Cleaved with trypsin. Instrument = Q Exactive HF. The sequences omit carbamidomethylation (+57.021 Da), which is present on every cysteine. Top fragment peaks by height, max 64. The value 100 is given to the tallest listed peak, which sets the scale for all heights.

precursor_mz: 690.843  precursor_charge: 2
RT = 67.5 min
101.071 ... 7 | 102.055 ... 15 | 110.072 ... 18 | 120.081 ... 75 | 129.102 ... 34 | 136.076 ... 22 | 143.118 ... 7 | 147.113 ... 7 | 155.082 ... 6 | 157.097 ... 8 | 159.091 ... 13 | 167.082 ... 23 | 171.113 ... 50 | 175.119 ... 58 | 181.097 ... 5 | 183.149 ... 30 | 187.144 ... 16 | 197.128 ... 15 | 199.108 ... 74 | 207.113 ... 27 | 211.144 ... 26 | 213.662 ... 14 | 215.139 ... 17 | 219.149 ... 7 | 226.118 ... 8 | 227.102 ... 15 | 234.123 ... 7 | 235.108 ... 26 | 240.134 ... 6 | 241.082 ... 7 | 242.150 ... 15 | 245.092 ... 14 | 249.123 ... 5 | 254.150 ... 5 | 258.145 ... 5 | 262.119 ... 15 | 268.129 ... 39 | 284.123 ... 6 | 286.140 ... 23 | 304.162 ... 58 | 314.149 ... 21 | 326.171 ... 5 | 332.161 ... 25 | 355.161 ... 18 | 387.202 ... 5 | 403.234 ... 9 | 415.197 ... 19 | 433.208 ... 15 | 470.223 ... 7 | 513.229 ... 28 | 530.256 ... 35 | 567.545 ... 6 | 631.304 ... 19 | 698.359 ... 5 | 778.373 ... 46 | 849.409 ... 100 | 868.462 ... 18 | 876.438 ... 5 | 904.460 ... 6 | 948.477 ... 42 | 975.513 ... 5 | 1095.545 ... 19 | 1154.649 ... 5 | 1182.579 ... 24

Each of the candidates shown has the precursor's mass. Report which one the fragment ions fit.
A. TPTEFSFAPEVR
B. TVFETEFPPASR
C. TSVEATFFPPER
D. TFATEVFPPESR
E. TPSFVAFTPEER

Best fit: E
Matched b and y fragment ions: 4 for A, 2 for B, 2 for C, 2 for D and 12 for E.

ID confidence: 0.99
Interpreted peaks:
102.055  immonium E
120.081  immonium F
171.113  a(2)
175.119  y(1)
181.097  b(2)-H2O
199.108  b(2)
207.113  internal SF-CO
227.102  internal PE
235.108  internal SF
249.123  internal FT
258.145  a(3)
268.129  b(3)-H2O
286.140  b(3)
304.162  y(2)
314.149  internal PSF-H2O
332.161  internal PSF
415.197  b(4)-H2O
433.208  b(4)
513.229  y(4)-NH3
530.256  y(4)
631.304  y(5)
778.373  y(6)
849.409  y(7)
948.477  b(9)
1095.545  y(9)
1182.579  y(10)